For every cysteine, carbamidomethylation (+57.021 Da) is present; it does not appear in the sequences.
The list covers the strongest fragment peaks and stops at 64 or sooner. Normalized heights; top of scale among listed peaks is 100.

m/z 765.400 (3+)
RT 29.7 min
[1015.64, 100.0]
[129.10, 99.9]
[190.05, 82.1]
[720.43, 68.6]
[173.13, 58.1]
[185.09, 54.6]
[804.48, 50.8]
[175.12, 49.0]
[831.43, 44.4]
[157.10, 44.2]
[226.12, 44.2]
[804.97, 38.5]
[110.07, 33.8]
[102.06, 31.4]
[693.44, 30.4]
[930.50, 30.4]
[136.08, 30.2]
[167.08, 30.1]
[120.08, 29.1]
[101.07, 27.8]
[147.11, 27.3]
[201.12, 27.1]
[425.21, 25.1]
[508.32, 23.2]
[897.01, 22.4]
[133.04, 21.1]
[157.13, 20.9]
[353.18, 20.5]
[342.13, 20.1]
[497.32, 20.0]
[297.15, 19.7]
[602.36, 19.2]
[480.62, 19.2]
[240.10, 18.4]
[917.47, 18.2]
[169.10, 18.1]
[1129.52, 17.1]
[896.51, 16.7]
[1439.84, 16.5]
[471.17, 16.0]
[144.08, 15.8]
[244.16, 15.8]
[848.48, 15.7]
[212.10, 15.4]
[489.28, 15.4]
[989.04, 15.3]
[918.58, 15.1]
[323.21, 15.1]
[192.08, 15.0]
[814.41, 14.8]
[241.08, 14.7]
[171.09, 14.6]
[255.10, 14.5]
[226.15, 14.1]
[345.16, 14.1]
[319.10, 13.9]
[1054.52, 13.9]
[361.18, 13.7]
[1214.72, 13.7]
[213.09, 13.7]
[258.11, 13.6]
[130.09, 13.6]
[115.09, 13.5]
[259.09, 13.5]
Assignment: (ac)-M(ox)EPSPSPAPQAQPPKPVPKPR
Probability: 0.90
PTMs: acetylation on the N-terminus and oxidation on M1
Formula: C102H164N28O30S
Calculated monoisotopic mass: 2293.1889 Da
Taxon: Homo sapiens
Fragment assignments: imm(Q) (101.07), imm(E) (102.06), y1 (175.12), b1 (190.05), b2-CH4SO (255.10), int. APQ (297.15), b2 (319.10), int. PPK (323.21), int. PSPA (353.18), int. PQAQ (425.21), y4 (497.32), y9^2 (508.32), y6 (693.44), y13^2 (720.43), y17^2 (896.51), y17^2 isotope (897.01), y8 (918.58), y9 (1015.64), y13 (1439.84)

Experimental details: The analysed material came from Homo sapiens. Recorded for this sample: strain: HUVEC (primary human umbilical vein endothelial cells); material: endothelial cells; treatment: interleukin 1-beta; extract: nuclear protein fraction; method: label-free DDA, Q Exactive. Fragmentation mode: HCD.